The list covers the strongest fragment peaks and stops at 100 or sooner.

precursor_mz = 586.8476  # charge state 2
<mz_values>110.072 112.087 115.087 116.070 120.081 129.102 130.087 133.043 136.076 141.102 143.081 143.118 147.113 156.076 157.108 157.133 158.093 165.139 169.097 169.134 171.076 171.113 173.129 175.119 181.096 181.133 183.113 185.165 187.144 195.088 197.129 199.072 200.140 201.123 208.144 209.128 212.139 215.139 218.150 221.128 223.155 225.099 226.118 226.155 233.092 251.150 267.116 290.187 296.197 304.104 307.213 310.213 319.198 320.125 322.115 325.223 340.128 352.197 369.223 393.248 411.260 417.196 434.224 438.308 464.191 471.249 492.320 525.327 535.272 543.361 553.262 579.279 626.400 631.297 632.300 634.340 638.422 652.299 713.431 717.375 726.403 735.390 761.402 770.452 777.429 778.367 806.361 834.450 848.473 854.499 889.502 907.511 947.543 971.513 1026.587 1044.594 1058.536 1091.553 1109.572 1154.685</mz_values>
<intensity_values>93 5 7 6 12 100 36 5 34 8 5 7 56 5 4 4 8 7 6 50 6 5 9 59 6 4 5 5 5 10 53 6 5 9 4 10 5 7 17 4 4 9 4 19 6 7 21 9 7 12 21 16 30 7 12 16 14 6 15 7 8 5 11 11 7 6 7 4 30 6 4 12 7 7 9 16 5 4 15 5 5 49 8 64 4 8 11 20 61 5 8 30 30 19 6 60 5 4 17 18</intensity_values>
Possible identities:
1) KPVITVTDTAK (high)
Mods: none
Error: -0.5 ppm
Share of listed intensity explained: 41%
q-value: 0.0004
Fragment matches: 147.113 (y1), 218.150 (y2), 319.198 (y3), 434.224 (y4), 535.272 (y5), 634.340 (y6), 735.390 (y7), 848.473 (y8), 947.543 (y9), 1044.594 (y10), 226.155 (b2), 325.223 (b3), 438.308 (b4), 638.422 (b6), 854.499 (b8), 1026.587 (b10), 129.102 (y1-H2O), 130.087 (y1-NH3), 200.140 (y2-H2O), 201.123 (y2-NH3), 417.196 (y4-NH3), 717.375 (y7-H2O), 208.144 (b2-H2O), 209.128 (b2-NH3), 307.213 (b3-H2O), 310.213 (int. PVI), 411.260 (int. PVIT)

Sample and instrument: Organisms in this study: Spodoptera frugiperda and Trichoplusia ni. Conditions of this sample: strain: Sf21; material: cells; extract: tryptic peptides, high pH reversed-phase prefractionated; method: MaxQuant Andromeda peak list, HCD FTMS. Cleaved with trypsin. Fragment peaks have been charge-reduced to 1+ wherever their charge could be determined.